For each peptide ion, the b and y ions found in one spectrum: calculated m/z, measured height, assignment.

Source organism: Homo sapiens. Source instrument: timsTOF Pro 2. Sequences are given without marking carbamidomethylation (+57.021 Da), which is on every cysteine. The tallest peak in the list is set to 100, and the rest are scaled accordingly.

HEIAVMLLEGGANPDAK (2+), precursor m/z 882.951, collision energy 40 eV
218.1499;13 y2,
267.1088;79 b2,
333.1768;15 y3,
380.1928;88 b3,
430.2296;99 y4,
451.2299;69 b4,
544.2725;29 y5,
550.2984;100 b5,
615.3097;17 y6,
672.3311;5 y7,
681.3389;38 b6,
729.3526;53 y8,
794.4229;60 b7,
858.3952;57 y9,
907.5070;20 b8,
971.4792;41 y10,
1036.5496;26 b9,
1084.5634;32 y11,
1093.5710;5 b10,
1215.6038;6 y12,
1221.6296;6 b12,
1314.6722;18 y13,
1335.6726;5 b13

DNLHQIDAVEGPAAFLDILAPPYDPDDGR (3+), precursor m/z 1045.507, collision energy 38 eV
480.2201;9 b4,
516.2251;100 y9++,
551.7437;21 y10++,
559.2471;9 y5,
674.2740;44 y6,
680.8282;43 b13++,
716.3468;69 b14++,
721.3628;18 b6,
789.8810;41 b15++,
846.4230;18 b16++,
903.9365;21 b17++,
960.4785;87 b18++,
1017.0206;42 b19++,
1031.4429;63 y9,
1052.5391;36 b20++,
1102.4800;22 y10,
1135.5378;34 b10,
1215.5641;43 y11,
1431.6863;20 b14

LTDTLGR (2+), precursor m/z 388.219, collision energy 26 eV
215.1390;23 b2,
232.1404;8 y2,
330.1660;7 b3,
345.2245;14 y3,
431.2137;17 b4,
446.2722;36 y4,
544.2977;13 b5,
561.2991;80 y5,
662.3468;100 y6

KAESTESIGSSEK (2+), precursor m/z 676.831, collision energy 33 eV
329.1819;42 b3,
363.1874;88 y3,
416.2140;87 b4,
450.2195;90 y4,
507.2409;93 y5,
517.2617;73 b5,
620.3250;100 y6,
646.3043;40 b6,
707.3570;75 y7,
733.3363;68 b7,
836.3996;42 y8,
846.4203;42 b8,
937.4473;18 y9,
990.4738;18 b10,
1024.4794;18 y10,
1153.5219;17 y11,
1224.5590;40 y12

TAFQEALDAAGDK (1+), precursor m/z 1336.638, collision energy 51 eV
461.2354;73 y5,
576.2624;48 y6,
577.2617;19 b5,
648.2988;42 b6,
689.3464;67 y7,
760.3835;29 y8,
761.3828;42 b7,
876.4098;100 b8,
947.4469;75 b9,
1018.4840;42 b10,
1075.5055;19 b11,
1190.5325;79 b12